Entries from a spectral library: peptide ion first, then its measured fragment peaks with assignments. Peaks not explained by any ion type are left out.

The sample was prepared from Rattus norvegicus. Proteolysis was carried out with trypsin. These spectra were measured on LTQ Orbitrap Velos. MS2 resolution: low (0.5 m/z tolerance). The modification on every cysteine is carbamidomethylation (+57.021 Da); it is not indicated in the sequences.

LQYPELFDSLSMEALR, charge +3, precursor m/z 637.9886
242.06 Th, 155 (b2);
288.13 Th, 132 (y2);
359.17 Th, 201 (y3);
405.18 Th, 154 (b3);
488.23 Th, 447 (y4);
538.25 Th, 41 (b9-H2O^2);
547.35 Th, 53 (b9^2);
594.68 Th, 155 (b10-H2O^2);
601.29 Th, 69 (y5-H2O);
619.27 Th, 718 (y5);
620.24 Th, 369 (y5 M+1);
688.26 Th, 43 (y6-H2O);
706.36 Th, 999 (y6);
707.33 Th, 248 (y6 M+1);
744.38 Th, 249 (b6);
745.43 Th, 266 (y13-H2O^2);
754.66 Th, 86 (y13^2);
812.95 Th, 226 (b14^2);
819.49 Th, 59 (y7);
836.14 Th, 251 (y14^2);
869.40 Th, 55 (b15^2);
891.52 Th, 119 (b7);
1003.50 Th, 35 (y9-H2O);
1006.52 Th, 67 (b8);
1021.48 Th, 102 (y9);
1075.51 Th, 98 (b9-H2O);
1076.62 Th, 61 (b9-H2O M+1);
1093.59 Th, 180 (b9);
1206.62 Th, 94 (b10);
1275.54 Th, 59 (b11-H2O)
Reliability: 0.99